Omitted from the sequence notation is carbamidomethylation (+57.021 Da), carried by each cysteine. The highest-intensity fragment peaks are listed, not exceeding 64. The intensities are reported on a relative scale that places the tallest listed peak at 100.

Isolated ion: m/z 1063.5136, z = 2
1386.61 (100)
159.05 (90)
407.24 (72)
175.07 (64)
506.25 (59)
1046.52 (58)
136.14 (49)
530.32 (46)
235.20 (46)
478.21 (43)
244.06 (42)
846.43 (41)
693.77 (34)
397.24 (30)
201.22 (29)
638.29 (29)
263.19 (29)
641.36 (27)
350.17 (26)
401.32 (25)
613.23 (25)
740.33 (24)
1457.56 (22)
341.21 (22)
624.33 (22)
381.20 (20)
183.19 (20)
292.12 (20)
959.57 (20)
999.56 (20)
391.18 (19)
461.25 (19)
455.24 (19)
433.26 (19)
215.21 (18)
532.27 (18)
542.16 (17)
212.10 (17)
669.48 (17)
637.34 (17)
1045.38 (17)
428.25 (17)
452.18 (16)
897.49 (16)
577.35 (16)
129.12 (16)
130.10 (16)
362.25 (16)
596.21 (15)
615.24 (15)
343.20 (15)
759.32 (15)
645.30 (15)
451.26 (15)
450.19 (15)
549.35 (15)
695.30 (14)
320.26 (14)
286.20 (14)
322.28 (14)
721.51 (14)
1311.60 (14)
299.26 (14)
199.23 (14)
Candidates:
#1 VYWGYAPNESLSNDELIR 0.99
Formula: C96H140N24O31; Calculated mass: 2125.0116 Da; Intensity explained: 46%; Backbone bonds with an ion: 11 of 17
Interpreted peaks:
1386.61 (100) "y12"
159.05 (90) "immonium W"
407.24 (72) "n/a"
175.07 (64) "y1"
506.25 (59) "b4"
1046.52 (58) "y9"
136.14 (49) "immonium Y"
530.32 (46) "y4"
235.20 (46) "a2"
478.21 (43) "a4"
244.06 (42) "n/a"
846.43 (41) "y7"
693.77 (34) "y12(2+)"
397.24 (30) "n/a"
201.22 (29) "n/a"
638.29 (29) "n/a"
263.19 (29) "b2"
641.36 (27) "a5"
350.17 (26) "n/a"
401.32 (25) "y3"
613.23 (25) "n/a"
740.33 (24) "b6"
1457.56 (22) "n/a"
341.21 (22) "n/a"
624.33 (22) "n/a"
381.20 (20) "n/a"
183.19 (20) "n/a"
292.12 (20) "n/a"
959.57 (20) "y8"
999.56 (20) "n/a"
391.18 (19) "n/a"
461.25 (19) "n/a"
455.24 (19) "n/a"
433.26 (19) "n/a"
215.21 (18) "n/a"
532.27 (18) "n/a"
542.16 (17) "n/a"
212.10 (17) "n/a"
669.48 (17) "n/a"
637.34 (17) "n/a"
1045.38 (17) "n/a"
428.25 (17) "n/a"
452.18 (16) "n/a"
897.49 (16) "n/a"
577.35 (16) "n/a"
129.12 (16) "n/a"
130.10 (16) "n/a"
362.25 (16) "n/a"
596.21 (15) "n/a"
615.24 (15) "n/a"
343.20 (15) "n/a"
759.32 (15) "y6"
645.30 (15) "y5"
451.26 (15) "n/a"
450.19 (15) "n/a"
549.35 (15) "n/a"
695.30 (14) "n/a"
320.26 (14) "n/a"
286.20 (14) "n/a"
322.28 (14) "n/a"
721.51 (14) "n/a"
1311.60 (14) "n/a"
299.26 (14) "n/a"
199.23 (14) "n/a"

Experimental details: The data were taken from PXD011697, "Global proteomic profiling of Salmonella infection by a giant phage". The sample was taken from Salmonella phage SPN3US. The sample: material: cells; medium: M9CA medium with glucose. Cleavage enzyme: trypsin. Instrument: Orbitrap Fusion Lumos. Fragment tolerance: 0.5 m/z.